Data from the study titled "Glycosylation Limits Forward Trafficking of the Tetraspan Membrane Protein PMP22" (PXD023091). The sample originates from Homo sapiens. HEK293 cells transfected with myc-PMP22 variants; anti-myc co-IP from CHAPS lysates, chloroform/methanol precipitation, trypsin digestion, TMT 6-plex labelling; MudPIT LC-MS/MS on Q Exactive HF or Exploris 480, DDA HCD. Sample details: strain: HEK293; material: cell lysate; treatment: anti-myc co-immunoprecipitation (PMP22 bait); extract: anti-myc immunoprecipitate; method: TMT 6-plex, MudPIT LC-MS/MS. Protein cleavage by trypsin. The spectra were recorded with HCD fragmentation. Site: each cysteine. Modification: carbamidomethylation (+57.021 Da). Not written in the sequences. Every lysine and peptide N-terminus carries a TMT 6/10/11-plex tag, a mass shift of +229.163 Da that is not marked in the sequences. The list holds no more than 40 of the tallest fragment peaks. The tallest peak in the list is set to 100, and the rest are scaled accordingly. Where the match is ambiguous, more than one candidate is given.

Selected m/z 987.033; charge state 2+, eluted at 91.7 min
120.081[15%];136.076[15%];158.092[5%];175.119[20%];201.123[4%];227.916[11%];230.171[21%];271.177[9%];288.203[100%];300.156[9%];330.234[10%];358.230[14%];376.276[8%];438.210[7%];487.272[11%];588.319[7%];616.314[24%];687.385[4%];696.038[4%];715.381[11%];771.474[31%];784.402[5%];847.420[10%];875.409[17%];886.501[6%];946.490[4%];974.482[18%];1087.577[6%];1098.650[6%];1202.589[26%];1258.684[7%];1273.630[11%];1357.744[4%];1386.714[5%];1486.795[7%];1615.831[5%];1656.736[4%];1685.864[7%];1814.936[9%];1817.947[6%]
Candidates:
#1 QEEVCVIDALLADIR (confidence 0.99)
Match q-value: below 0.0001
Source protein: Inverted formin-2 (INF2, Q27J81)
Position in protein: 967-981
Species: Homo sapiens
Fragment matches:
120.081[15%] unknown;136.076[15%] unknown;158.092[5%] y1-NH3;175.119[20%] y1;201.123[4%] unknown;227.916[11%] unknown;230.171[21%] whole tag;271.177[9%] y2-NH3;288.203[100%] y2;300.156[9%] internal IDA;330.234[10%] a1;358.230[14%] b1;376.276[8%] unknown;438.210[7%] unknown;487.272[11%] b2;588.319[7%] a3;616.314[24%] b3;687.385[4%] a4;696.038[4%] unknown;715.381[11%] b4;771.474[31%] y7;784.402[5%] unknown;847.420[10%] a5;875.409[17%] b5;886.501[6%] y8;946.490[4%] a6;974.482[18%] b6;1087.577[6%] b7;1098.650[6%] y10;1202.589[26%] b8;1258.684[7%] y11;1273.630[11%] b9;1357.744[4%] y12;1386.714[5%] b10;1486.795[7%] y13;1615.831[5%] y14;1656.736[4%] unknown;1685.864[7%] b13;1814.936[9%] unknown;1817.947[6%] unknown